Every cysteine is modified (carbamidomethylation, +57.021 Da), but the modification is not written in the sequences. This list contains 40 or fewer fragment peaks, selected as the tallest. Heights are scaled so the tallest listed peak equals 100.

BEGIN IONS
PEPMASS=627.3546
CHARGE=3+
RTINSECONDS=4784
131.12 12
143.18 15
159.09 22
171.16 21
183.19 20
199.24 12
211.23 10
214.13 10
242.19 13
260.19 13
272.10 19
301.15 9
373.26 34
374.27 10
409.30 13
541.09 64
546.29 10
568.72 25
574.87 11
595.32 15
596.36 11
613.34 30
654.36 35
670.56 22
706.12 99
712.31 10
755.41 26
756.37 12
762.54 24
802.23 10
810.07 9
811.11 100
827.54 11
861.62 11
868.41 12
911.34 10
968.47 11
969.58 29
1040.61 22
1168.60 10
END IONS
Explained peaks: 373.26 = y3 +PEK, 654.36 = y6 +PAL, 755.41 = y7 +T, 868.41 = y8 +I, 969.58 = y9 +T, 1040.61 = y10 +A, 1168.60 = y11 +Q, 171.16 = b2 +VA, 242.19 = b3 +A, 613.34 = b7, 712.31 = b8 +V, 811.11 = y16-H2O^2, 595.32 = b7-H2O, 143.18 = a2, 214.13 = a3, 374.27 = y3 13C, 756.37 = y7 13C
Best candidate: VAAASVNVQATITPALPEK
Certainty: 99%
Chemical formula: C83H142N22O27
Precursor mass error: +0.3 ppm
Matched intensity: 47%
Cleavages seen: 10 of 18
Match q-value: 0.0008
Precursor neutral mass: 1879.042 Da

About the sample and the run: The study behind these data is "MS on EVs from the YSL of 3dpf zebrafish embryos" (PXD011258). The sample was prepared from Danio rerio. Recorded for this sample: material: extracellular vesicles. Digestion of the proteins employed trypsin. The mass spectrometer used was LTQ Orbitrap, with HCD as the fragmentation method. The fragment scans are low resolution (about ±0.5 m/z).